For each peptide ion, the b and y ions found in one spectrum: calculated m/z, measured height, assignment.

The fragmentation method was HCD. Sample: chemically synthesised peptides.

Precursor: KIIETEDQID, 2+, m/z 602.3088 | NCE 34
134.045 23 y1
242.186 9 b2
247.129 38 y2
355.270 34 b3
484.313 22 b4
585.361 15 b5
714.403 33 b6
829.430 49 b7
957.489 100 b8

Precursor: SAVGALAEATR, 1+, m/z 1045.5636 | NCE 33
159.076 5 b2
175.119 100 y1
258.145 7 b3
276.167 14 y2
315.166 19 b4
347.204 94 y3
386.203 65 b5
476.246 14 y4
499.287 31 b6
547.283 16 y5
570.325 21 b7
660.367 11 y6
699.367 15 b8
731.405 6 y7
770.404 10 b9
788.426 10 y8
871.452 4 b10
887.495 5 y9
958.532 3 y10

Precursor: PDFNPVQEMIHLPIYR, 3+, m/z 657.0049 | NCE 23
175.119 8 y1
213.087 41 b2
360.155 20 b3
399.735 13 y6^2+
456.277 5 y7^2+
474.198 35 b4
548.319 32 y4
586.318 10 y9^2+
650.348 17 y10^2+
654.806 22 b11^2+
661.403 15 y5
670.320 6 b6
699.882 17 y11^2+
711.348 18 b12^2+
748.408 100 y12^2+
759.874 9 b13^2+
798.462 15 y6
805.430 62 y13^2+
878.964 50 y14^2+
911.546 6 y7
936.477 24 y15^2+

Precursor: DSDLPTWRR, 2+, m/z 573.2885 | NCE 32
175.119 11 y1
203.066 2 b2
318.093 17 b3
331.220 1 y2
358.204 16 y5^2+
414.746 100 y6^2+
431.177 1 b4
472.259 3 y7^2+
515.775 36 y8^2+
517.299 1 y3
618.347 1 y4
715.400 8 y5
828.484 1 y6
971.458 2 b8

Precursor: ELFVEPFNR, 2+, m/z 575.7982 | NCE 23
175.119 2 y1
243.134 30 b2
267.145 2 y4^2+
289.162 2 y2
331.666 1 y5^2+
381.201 3 y6^2+
390.202 23 b3
436.230 1 y3
454.735 23 y7^2+
489.271 9 b4
511.277 2 y8^2+
533.283 100 y4
618.313 9 b5
662.326 82 y5
761.394 47 y6
908.462 43 y7
1021.547 1 y8